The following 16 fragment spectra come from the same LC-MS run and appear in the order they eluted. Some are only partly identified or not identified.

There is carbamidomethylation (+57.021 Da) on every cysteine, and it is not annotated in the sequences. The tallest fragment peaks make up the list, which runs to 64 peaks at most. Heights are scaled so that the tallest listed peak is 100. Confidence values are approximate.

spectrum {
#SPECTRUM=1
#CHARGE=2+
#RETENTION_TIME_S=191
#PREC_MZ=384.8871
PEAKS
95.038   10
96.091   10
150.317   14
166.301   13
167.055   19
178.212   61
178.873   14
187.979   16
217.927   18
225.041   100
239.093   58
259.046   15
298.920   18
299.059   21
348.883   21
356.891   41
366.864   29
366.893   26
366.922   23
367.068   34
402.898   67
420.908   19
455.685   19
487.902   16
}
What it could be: no peptide assigned

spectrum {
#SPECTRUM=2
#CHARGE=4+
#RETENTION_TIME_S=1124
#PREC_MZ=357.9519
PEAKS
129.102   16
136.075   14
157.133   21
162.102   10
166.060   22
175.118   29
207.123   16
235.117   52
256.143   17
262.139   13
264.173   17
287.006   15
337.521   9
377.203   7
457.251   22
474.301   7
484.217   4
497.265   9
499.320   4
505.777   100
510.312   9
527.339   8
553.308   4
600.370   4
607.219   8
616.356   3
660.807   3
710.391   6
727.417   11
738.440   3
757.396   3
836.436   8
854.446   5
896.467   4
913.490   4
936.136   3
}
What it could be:
* LAPHPWAEPVRR	90%
Chemical formula: C66H101N21O15
Protein match: Zn-dependent hydrolase of the beta-lactamase fold-like protein (MSMEI_5488, I7FSV3)
Labelled peaks: 505.777 (y8 2+) | 235.117 (int(PH)) | 175.118 (y1) | 457.251 (y7 2+) | 157.133 (a2) | 264.173 (y4 2+) | 207.123 (int(PH-CO)) | 727.417 (y6) | 497.265 (y8-NH3 2+) | 510.312 (y4-NH3) | 337.521 (y8 3+) | 527.339 (y4) | 710.391 (y6-NH3) | 484.217 (int(PWAE)) | 896.467 (y7-NH3) | 913.490 (y7)

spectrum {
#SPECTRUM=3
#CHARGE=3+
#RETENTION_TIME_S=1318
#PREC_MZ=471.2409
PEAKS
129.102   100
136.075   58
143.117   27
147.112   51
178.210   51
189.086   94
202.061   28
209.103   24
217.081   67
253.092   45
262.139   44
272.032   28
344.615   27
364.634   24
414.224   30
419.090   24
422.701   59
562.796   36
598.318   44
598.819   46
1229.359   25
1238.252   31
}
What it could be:
* SEAVEAHAEILDK	90%
Chemical formula: C60H98N16O23
Protein match: Pyridoxamine 5'-phosphate oxidase family protein (MSMEG_3863, A0QZ16)
Labelled peaks: 129.102 (y1-H2O) | 189.086 (a2) | 217.081 (b2) | 147.112 (y1) | 598.819 (y11 2+ isotope) | 598.318 (y11 2+) | 262.139 (y2) | 562.796 (y10 2+)

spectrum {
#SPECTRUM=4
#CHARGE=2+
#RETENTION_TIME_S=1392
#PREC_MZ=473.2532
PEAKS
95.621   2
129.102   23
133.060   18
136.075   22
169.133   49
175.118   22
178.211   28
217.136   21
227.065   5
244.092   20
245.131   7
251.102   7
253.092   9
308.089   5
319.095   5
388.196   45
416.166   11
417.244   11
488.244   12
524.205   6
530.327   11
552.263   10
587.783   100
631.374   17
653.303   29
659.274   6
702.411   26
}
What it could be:
* DQATLIER	95%
Chemical formula: C39H68N12O15
Protein match: Uncharacterized protein (MSMEI_1229, I7F7Z3)
Labelled peaks: 702.411 (y6) | 175.118 (y1) | 244.092 (b2) | 631.374 (y5) | 530.327 (y4) | 417.244 (y3) | 227.065 (b2-NH3)

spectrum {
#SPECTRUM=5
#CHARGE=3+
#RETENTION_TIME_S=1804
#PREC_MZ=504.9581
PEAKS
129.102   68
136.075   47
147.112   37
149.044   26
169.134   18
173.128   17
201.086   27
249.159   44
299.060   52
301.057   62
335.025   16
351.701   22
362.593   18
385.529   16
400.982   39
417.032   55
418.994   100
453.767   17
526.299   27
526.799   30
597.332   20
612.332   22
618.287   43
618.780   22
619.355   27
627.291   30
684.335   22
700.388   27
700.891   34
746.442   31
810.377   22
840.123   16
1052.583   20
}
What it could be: no peptide assigned

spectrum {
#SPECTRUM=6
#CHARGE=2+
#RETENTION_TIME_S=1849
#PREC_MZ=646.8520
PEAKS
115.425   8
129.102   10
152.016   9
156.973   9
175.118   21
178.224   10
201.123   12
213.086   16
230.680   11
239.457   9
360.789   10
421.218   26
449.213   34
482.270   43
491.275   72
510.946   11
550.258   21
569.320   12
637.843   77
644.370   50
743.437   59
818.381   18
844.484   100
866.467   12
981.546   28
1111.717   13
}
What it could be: no reliable match

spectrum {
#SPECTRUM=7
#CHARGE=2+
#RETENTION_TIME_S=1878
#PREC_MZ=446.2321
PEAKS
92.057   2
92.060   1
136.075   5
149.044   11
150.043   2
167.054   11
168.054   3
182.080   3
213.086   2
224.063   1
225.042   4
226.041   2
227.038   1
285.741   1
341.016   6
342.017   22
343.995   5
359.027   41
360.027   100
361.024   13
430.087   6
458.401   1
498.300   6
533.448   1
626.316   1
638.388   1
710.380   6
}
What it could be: no reliable match

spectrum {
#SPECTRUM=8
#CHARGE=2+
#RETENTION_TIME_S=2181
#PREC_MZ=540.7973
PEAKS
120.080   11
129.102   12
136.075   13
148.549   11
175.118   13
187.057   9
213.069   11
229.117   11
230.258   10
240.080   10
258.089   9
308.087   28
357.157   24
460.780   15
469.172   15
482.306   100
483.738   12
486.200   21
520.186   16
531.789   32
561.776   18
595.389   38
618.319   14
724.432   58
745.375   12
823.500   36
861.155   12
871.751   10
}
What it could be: no confident match

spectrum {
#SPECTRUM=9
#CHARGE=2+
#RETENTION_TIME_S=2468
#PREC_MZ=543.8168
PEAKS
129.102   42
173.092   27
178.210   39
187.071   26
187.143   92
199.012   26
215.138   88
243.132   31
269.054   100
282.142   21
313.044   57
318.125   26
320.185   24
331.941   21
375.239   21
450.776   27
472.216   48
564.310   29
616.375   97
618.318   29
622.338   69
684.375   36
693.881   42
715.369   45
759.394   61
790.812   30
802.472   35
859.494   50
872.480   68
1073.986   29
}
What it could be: unassigned

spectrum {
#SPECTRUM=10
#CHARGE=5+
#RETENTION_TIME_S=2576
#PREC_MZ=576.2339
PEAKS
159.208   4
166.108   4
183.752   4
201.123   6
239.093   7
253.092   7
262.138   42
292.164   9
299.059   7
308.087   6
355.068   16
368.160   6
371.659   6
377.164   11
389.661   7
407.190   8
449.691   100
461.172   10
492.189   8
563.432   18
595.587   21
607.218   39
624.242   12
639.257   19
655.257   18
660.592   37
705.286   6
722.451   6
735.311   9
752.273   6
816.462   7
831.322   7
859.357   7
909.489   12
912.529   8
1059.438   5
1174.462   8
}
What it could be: none found

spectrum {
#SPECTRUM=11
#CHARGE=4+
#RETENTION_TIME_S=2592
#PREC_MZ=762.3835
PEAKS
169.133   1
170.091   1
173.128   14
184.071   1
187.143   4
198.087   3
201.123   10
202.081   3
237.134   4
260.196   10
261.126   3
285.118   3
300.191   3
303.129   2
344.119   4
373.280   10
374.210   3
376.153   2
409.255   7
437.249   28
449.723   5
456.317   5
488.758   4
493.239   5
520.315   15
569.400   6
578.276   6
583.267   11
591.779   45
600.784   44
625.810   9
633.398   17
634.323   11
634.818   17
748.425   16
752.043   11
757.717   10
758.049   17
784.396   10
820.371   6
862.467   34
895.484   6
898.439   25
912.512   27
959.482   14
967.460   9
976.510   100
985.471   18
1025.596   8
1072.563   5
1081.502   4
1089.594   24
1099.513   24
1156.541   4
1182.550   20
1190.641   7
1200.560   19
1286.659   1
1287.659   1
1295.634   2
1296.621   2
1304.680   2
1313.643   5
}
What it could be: not identified

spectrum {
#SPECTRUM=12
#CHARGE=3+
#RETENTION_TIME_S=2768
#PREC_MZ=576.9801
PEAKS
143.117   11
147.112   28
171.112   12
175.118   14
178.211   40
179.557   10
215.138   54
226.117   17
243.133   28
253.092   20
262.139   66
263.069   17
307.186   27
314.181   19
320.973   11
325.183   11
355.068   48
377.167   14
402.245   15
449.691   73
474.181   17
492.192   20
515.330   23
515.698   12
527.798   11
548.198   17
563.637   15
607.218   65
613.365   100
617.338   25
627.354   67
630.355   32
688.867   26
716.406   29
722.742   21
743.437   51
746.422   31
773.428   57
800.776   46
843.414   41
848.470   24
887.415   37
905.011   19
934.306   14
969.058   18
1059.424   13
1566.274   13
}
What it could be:
* RVDAETGTGVLDLLNR	90%
Chemical formula: C72H125N23O26
Protein match: Thiazole synthase (thiG, A0QQL0)
Labelled peaks: 743.437 (y6) | 887.415 (b9) | 630.355 (y5) | 515.330 (y4) | 402.245 (y3) | 175.118 (y1)

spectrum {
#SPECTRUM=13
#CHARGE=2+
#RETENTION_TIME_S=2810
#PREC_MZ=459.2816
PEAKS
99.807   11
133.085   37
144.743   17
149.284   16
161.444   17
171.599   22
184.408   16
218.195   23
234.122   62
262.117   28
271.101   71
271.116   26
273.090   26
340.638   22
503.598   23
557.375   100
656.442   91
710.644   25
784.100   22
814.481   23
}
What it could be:
* NFVGLLVR	50%
Labelled peaks: 557.375 (y5) | 656.442 (y6) | 234.122 (a2) | 262.117 (b2)

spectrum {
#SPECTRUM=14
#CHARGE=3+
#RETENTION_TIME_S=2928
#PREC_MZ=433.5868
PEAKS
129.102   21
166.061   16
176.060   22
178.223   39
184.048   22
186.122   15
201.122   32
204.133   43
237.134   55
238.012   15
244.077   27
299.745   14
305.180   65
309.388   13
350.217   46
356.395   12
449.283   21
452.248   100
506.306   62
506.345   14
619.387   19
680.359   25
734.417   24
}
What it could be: unassigned

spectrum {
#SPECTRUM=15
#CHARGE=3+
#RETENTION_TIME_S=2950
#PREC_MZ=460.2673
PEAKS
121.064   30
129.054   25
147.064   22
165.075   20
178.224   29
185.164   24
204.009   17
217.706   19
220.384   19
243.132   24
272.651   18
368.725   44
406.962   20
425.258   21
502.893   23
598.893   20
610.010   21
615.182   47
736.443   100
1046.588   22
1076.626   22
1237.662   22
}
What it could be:
* GMLEVLPLTHIR	60%
Labelled peaks: 736.443 (y6) | 368.725 (y6 2+) | 425.258 (y3)

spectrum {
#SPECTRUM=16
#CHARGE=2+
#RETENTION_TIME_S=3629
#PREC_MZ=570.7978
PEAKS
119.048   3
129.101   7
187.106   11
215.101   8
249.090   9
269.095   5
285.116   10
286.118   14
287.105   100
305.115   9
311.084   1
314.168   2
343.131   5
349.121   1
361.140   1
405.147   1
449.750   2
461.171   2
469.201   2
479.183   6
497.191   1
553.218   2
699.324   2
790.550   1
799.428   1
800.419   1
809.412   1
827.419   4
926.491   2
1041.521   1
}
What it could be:
* VDNTVRHSGR	60%
Labelled peaks: 187.106 (a2) | 215.101 (b2) | 926.491 (y8) | 1041.521 (y9)

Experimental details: The sample was taken from Mycolicibacterium smegmatis. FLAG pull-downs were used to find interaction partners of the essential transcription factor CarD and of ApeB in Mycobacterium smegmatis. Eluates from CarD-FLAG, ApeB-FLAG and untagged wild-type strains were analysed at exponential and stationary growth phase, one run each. The sample: material: cells; genotype: CarD-FLAG; treatment: anhydrotetracycline induction; dose: 1 ng/mL anhydrotetracycline; time: stationary phase (24 h); medium: Middlebrook 7H9 with 0.2% glycerol and 0.05% Tween 80; extract: anti-FLAG immunoprecipitation eluate. The protease used was trypsin. MS instrument: Orbitrap Fusion Lumos | fragmentation: HCD.